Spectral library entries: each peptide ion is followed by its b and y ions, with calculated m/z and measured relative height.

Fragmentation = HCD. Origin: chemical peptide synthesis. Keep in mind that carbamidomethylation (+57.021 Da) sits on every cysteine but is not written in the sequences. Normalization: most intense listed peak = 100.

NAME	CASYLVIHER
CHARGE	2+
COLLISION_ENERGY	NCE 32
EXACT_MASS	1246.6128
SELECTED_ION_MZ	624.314
MZ,intensity,annotation
175.119,20,y(1)
232.075,42,b(2)
304.162,11,y(2)
319.107,41,b(3)
383.732,2,y(6)(2+)
441.220,31,y(3)
482.170,6,b(4)
508.780,5,y(8)(2+)
544.298,2,y(9)(2+)
554.305,54,y(4)
595.254,5,b(5)
653.373,71,y(5)
694.323,2,b(6)
766.457,67,y(6)
929.520,39,y(7)
1016.552,100,y(8)
1087.589,14,y(9)
//

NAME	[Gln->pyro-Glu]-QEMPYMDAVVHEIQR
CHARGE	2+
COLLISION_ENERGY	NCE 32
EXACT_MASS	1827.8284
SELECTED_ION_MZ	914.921
MZ,intensity,annotation
175.119,25,y(1)
241.082,4,b(2)
303.178,18,y(2)
372.122,12,b(3)
416.262,29,y(3)
469.175,38,b(4)
476.272,8,y(8)(2+)
533.786,7,y(9)(2+)
545.304,37,y(4)
599.306,12,y(10)(2+)
632.238,43,b(5)
680.838,9,y(11)(2+)
682.363,100,y(5)
729.364,62,y(12)(2+)
763.279,6,b(6)
781.432,88,y(6)
794.884,6,y(13)(2+)
878.306,8,b(7)
880.500,43,y(7)
949.343,8,b(8)
951.537,54,y(8)
1066.564,75,y(9)
1197.604,53,y(10)
1284.539,3,b(11)
1360.668,22,y(11)
1413.581,3,b(12)
1457.721,19,y(12)
//

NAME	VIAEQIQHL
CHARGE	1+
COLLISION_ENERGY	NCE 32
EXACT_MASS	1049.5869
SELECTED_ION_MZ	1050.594
MZ,intensity,annotation
213.160,17,b(2)
269.161,100,y(2)
284.197,23,b(3)
397.219,47,y(3)
413.239,27,b(4)
510.303,30,y(4)
541.298,81,b(5)
638.362,13,y(5)
654.382,53,b(6)
767.405,17,y(6)
782.441,24,b(7)
838.442,29,y(7)
919.500,46,b(8)
//

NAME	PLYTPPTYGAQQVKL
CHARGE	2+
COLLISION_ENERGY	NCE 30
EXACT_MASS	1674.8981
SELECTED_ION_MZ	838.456
MZ,intensity,annotation
132.102,1,y(1)
211.144,67,b(2)
260.197,14,y(2)
359.265,2,y(3)
374.207,41,b(3)
475.255,26,b(4)
487.324,2,y(4)
552.806,4,y(10)(2+)
572.308,3,b(5)
601.332,42,y(11)(2+)
615.382,3,y(5)
686.420,2,y(6)
743.441,7,y(7)
770.408,2,b(7)
906.504,4,y(8)
933.472,2,b(8)
990.493,2,b(9)
1007.552,5,y(9)
1061.530,1,b(10)
1104.605,17,y(10)
1189.589,1,b(11)
1201.658,100,y(11)
1302.705,15,y(12)
1317.647,2,b(12)
1416.716,2,b(13)
1465.769,9,y(13)
//

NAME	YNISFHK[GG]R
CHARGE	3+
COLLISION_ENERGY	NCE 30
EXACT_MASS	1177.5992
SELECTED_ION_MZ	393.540
MZ,intensity,annotation
175.119,17,y(1)
277.662,27,y(3)(2+)
278.114,14,b(2)
351.196,18,y(4)(2+)
394.712,57,y(5)(2+)
417.257,26,y(2)
451.254,28,y(6)(2+)
508.275,13,y(7)(2+)
554.316,42,y(3)
701.384,35,y(4)
788.416,100,y(5)
//

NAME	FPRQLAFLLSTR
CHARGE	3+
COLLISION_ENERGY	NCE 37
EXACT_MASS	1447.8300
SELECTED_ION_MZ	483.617
MZ,intensity,annotation
175.119,24,y(1)
238.645,2,y(4)(2+)
265.148,8,b(4)(2+)
276.167,7,y(2)
321.690,4,b(5)(2+)
357.208,4,b(6)(2+)
363.199,56,y(3)
401.230,8,b(3)
476.283,100,y(4)
529.288,20,b(4)
589.367,51,y(5)
602.862,2,y(10)(2+)
642.372,22,b(5)
651.388,13,y(11)(2+)
713.409,54,b(6)
736.435,34,y(6)
807.472,5,y(7)
860.478,29,b(7)
973.562,5,b(8)
1048.615,2,y(9)
//

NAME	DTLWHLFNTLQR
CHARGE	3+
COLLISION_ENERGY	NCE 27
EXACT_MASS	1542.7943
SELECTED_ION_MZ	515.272
MZ,intensity,annotation
175.119,6,y(1)
208.634,2,y(3)(2+)
217.082,41,b(2)
259.158,3,y(4)(2+)
303.178,25,y(2)
316.180,1,y(5)(2+)
330.166,2,b(3)
416.262,27,y(3)
457.232,1,b(7)(2+)
514.253,1,b(8)(2+)
514.785,100,y(8)(2+)
517.309,26,y(4)
564.777,2,b(9)(2+)
607.825,71,y(9)(2+)
631.352,36,y(5)
653.304,4,b(5)
664.367,81,y(10)(2+)
714.891,4,y(11)(2+)
766.388,7,b(6)
778.421,32,y(6)
891.505,29,y(7)
913.457,4,b(7)
1027.500,2,b(8)
1028.564,8,y(8)
1128.547,1,b(9)
//

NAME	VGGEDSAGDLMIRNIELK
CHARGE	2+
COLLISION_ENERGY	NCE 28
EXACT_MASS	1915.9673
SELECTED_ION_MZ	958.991
MZ,intensity,annotation
147.113,51,y(1)
260.197,100,y(2)
343.161,16,b(4)
389.239,16,y(3)
458.188,13,b(5)
502.324,9,y(4)
616.257,11,b(7)
730.401,81,y(13)(2+)
772.468,33,y(6)
787.914,13,y(14)(2+)
788.306,19,b(9)
829.396,19,b(16)(2+)
880.946,36,y(16)(2+)
885.552,37,y(7)
885.938,13,b(17)(2+)
901.390,13,b(10)
909.457,42,y(17)(2+)
1016.592,29,y(8)
1129.676,68,y(9)
1244.703,19,y(10)
1301.725,78,y(11)
1372.762,43,y(12)
1415.658,11,b(14)
1459.794,16,y(13)
1574.821,13,y(14)
1657.785,39,b(16)
//

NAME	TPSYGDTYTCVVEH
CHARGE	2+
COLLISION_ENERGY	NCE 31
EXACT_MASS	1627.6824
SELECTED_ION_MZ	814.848
MZ,intensity,annotation
156.077,100,y(1)
199.108,59,b(2)
285.119,49,y(2)
286.140,32,b(3)
384.188,37,y(3)
449.203,12,b(4)
483.256,12,y(4)
506.225,4,b(5)
621.251,15,b(6)
643.287,19,y(5)
672.282,4,y(11)(2+)
715.798,3,y(12)(2+)
722.299,6,b(7)
744.334,25,y(6)
764.325,43,y(13)(2+)
885.362,7,b(8)
907.398,18,y(7)
986.410,3,b(9)
1008.445,20,y(8)
1123.472,12,y(9)
1146.441,6,b(10)
1180.494,45,y(10)
1245.509,7,b(11)
1343.557,18,y(11)
1344.578,12,b(12)
1430.589,23,y(12)
1473.620,3,b(13)
//

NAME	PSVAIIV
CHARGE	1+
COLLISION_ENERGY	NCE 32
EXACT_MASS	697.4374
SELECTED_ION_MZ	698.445
MZ,intensity,annotation
185.092,11,b(2)
231.170,5,y(2)
284.160,29,b(3)
355.198,100,b(4)
468.282,55,b(5)
581.366,10,b(6)
//

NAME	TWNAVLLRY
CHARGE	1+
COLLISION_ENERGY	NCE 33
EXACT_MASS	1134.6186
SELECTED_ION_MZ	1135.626
MZ,intensity,annotation
288.134,26,b(2)
402.177,21,b(3)
451.266,18,y(3)
473.214,100,b(4)
572.283,43,b(5)
685.367,25,b(6)
734.456,18,y(6)
954.552,49,b(8)
1034.578,15,y(8)
//